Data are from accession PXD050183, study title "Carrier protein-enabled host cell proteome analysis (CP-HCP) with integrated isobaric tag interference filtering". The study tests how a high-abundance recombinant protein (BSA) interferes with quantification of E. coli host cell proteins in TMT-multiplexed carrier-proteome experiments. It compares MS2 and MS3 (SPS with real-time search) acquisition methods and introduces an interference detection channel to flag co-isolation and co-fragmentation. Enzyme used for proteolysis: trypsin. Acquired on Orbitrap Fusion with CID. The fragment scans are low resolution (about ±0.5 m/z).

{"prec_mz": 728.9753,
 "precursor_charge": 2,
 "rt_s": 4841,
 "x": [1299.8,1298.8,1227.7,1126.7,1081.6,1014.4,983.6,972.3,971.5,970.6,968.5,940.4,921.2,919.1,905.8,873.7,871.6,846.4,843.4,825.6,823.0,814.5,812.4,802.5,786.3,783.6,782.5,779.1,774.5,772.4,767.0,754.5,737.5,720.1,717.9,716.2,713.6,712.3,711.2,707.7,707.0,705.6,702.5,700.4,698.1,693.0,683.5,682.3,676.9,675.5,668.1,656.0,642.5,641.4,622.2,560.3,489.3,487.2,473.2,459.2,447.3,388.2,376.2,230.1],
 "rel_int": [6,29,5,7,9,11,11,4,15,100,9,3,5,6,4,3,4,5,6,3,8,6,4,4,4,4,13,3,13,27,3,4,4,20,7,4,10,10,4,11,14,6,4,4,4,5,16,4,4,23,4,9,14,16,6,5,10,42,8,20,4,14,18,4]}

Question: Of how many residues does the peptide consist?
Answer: 9 amino acid residues.

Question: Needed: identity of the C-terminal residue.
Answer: K (lysine).

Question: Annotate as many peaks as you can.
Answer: 376.2 y1, 489.3 y2, 675.5 y3, 774.5 y4, 873.7 y5, 970.6 y6, 1126.7 y8, 388.2 b2, 487.2 b3, 683.5 b5, 782.5 b6, 968.5 b7, 1081.6 b8, 459.2 a3, 754.5 a6, 720.1 prec-H2O^2+, 783.6 b6 iso1, 971.5 y6 iso1

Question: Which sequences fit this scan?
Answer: [TMT6plex]-TGVPVVWIK[TMT6plex]
Reliability: very high

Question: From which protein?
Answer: NADH-quinone oxidoreductase subunit C/D (nuoC, Q8XCW9), residues 45 to 53.

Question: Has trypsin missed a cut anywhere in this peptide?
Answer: No missed sites.